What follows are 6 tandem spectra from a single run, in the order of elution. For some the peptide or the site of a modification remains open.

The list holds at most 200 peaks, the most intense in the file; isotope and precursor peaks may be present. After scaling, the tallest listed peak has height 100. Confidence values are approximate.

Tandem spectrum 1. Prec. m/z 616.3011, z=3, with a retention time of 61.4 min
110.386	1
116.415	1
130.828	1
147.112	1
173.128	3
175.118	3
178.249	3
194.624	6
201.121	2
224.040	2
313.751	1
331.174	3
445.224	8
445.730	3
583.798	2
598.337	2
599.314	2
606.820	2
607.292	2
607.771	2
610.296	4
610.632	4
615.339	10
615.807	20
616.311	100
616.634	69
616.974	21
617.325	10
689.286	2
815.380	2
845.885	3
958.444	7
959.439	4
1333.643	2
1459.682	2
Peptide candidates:
1. SLLRDEEDVEGTDGRR | very likely
Precursor error: -0.1 ppm; Bonds covered: 6 of 15; Neutral mass: 1845.881 Da
Identified fragments:
y8++	445.224
b8	958.444
y3++	194.624
precursor-H2O+++ M+1	610.632
b8 M+1	959.439
precursor-H2O+++	610.296
y8++ M+1	445.730
y6++	331.174
y1	175.118
a2	173.128
y14-NH3++	815.380
b13	1459.682
y12++	689.286
b2	201.121

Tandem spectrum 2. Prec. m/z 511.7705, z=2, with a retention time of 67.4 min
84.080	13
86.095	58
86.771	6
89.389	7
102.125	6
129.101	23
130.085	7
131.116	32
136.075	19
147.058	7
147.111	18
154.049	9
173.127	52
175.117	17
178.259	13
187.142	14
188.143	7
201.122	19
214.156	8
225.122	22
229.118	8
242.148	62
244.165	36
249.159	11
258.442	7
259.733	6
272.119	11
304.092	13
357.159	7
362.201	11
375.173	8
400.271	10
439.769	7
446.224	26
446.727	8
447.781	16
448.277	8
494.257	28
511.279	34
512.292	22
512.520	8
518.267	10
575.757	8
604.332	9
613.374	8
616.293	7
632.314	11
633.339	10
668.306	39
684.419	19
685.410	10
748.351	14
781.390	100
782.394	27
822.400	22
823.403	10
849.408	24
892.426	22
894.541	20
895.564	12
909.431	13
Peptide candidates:
1. LQIC[+71.0371]SYPK | very likely
Neutral mass: 1021.526 Da
Identified fragments:
y6	781.390
b2	242.148
imm. L/I	86.095
y5	668.306
y2	244.165
y4	494.257
y6 M+1	782.394
y7-H2O++	446.224
y1-H2O	129.101
y7-NH3	892.426
b2-NH3	225.122
imm. Y	136.075
y1	147.111
y7	909.431
imm. K-NH3	84.080
y7-H2O++ M+1	446.727
a2	214.156
y1-NH3	130.085

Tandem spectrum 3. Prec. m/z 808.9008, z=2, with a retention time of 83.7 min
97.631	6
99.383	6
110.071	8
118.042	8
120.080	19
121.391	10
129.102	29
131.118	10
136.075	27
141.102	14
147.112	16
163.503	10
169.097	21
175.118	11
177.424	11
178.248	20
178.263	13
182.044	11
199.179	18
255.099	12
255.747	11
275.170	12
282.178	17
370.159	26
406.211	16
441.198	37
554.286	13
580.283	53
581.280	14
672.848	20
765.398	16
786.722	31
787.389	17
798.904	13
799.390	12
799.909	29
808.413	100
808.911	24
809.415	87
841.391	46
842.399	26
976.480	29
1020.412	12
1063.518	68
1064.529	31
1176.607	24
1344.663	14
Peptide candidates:
1. [Acetyl]-TEPALSSANNALMQK | near certain
Precursor error: -0.3 ppm; Bonds covered: 9 of 14; Neutral mass: 1615.787 Da
Identified fragments:
y10	1063.518
y11-NH3++	580.283
b4	441.198
y10 M+1	1064.529
y9	976.480
y1-H2O	129.102
b3	370.159
y11	1176.607
internal PA	169.097
y13++	672.848
internal PAL	282.178
y1	147.112
y3	406.211
internal PA-CO	141.102
b5	554.286
b8	799.390
b2-H2O	255.099
y2	275.170

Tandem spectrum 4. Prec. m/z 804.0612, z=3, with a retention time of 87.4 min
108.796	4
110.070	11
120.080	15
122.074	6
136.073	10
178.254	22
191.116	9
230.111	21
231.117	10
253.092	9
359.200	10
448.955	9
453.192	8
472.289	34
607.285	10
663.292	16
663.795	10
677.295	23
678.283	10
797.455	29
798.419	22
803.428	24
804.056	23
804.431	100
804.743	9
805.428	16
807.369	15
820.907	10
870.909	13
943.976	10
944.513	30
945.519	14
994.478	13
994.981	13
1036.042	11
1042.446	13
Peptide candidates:
1. DAHQFLHDHDHIFPLDLPSR | very likely
Precursor error: +0.1 ppm; Bonds covered: 5 of 19; Neutral mass: 2409.162 Da
Identified fragments:
y4	472.289
y8	944.513
y7	797.455
b11++	677.295
imm. F	120.080
b13++	807.369
y8 M+1	945.519
imm. H	110.070
y3	359.200
internal HD	253.092

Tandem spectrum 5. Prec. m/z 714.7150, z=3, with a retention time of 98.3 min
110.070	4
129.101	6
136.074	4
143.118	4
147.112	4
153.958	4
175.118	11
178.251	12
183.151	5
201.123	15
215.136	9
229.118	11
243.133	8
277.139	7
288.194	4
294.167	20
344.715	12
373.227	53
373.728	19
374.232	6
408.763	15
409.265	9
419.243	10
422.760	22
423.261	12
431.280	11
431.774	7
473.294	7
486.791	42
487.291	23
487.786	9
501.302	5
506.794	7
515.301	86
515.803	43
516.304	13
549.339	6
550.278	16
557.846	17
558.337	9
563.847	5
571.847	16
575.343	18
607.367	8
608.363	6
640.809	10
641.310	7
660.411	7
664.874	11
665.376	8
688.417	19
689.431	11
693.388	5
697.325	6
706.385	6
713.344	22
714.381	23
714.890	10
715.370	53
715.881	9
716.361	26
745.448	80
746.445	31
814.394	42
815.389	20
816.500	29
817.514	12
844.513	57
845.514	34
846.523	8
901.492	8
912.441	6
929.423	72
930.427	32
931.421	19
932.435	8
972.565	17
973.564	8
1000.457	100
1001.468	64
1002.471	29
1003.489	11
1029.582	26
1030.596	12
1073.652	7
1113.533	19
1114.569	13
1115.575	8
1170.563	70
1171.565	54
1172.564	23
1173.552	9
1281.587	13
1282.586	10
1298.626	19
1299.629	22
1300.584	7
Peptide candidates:
1. HRPIALGVQGLADTYMMLR | near certain
Precursor error: -0.3 ppm; Bonds covered: 13 of 18; Neutral mass: 2141.123 Da
Identified fragments:
y8	1000.457
b10++	515.301
b7	745.448
y7	929.423
y10	1170.563
y8 M+1	1001.468
b8	844.513
y10 M+1	1171.565
b7++	373.227
b10++ M+1	515.803
b9++	486.791
y6	814.394
b8 M+1	845.514
y7 M+1	930.427
b7 M+1	746.445
y8 M+2	1002.471
b10	1029.582
b9++ M+1	487.291
y10 M+2	1172.564
b8++	422.760
y11 M+1	1299.629
b2	294.167
y11	1298.626
b7++ M+1	373.728
y9	1113.533
b6	688.417
b5	575.343
b9	972.565
y4	550.278
b11++	571.847
b10++ M+2	516.304
y11-NH3	1281.587
b8++ M+1	423.261
b6++	344.715
b13++	664.874
y1	175.118
y3	419.243
y11-H2O++	640.809
y11-NH3 M+1	1282.586
b13++ M+1	665.376
b8 M+2	846.523
b9 M+1	973.564
b12++	607.367
b2-NH3	277.139
y11-H2O++ M+1	641.310
b10-NH3++	506.794
b14-H2O++	706.385
b7++ M+2	374.232
imm. H	110.070
imm. Y	136.074

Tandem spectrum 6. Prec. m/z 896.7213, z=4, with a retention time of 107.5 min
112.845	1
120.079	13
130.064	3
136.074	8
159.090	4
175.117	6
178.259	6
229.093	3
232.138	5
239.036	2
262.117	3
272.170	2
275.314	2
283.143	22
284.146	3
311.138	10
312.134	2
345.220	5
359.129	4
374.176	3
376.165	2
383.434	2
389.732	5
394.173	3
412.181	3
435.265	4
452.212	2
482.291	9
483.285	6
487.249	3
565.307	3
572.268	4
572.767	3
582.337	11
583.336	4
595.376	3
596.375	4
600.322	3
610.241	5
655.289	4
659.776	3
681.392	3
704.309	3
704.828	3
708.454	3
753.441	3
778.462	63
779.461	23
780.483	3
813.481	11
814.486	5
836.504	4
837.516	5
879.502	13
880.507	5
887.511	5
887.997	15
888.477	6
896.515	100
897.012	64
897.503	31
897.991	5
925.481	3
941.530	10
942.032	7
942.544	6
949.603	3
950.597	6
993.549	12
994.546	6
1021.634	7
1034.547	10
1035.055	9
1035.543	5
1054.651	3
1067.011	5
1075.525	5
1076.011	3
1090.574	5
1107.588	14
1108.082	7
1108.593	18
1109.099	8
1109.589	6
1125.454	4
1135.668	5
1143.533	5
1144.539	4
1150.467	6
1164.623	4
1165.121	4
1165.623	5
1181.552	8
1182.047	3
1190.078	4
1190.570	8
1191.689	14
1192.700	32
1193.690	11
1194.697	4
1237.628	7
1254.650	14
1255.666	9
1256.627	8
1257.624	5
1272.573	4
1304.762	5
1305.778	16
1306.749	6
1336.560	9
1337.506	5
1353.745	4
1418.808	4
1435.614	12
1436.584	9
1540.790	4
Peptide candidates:
1. VWNKPSDMNALIFWDDNELQLLKPSLVLER | toss-up
Neutral mass: 3582.856 Da
Identified fragments:
imm. F	120.079
y7	813.481
y16++	941.530
y17++	1034.547
y17++ M+1	1035.055
b11	1256.627
y16++ M+1	942.032
y1	175.117
b10	1143.533
y7 M+1	814.486
y19++ M+2	1165.623
b11 M+1	1257.624
b10++	572.268
b10 M+1	1144.539
y19++	1164.623
y19++ M+1	1165.121
imm. W	159.090
y9	1054.651
b10++ M+1	572.767
Likely co-fragmented peptide: FYTEWGNHDWVFNNTPVFFLR (3+), giving b2 311.138, y4 582.337, y6 778.462, y7 879.502, y8 993.549, y9 1107.588

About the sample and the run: Digestion was done with trypsin. Note that fragmentation was by HCD.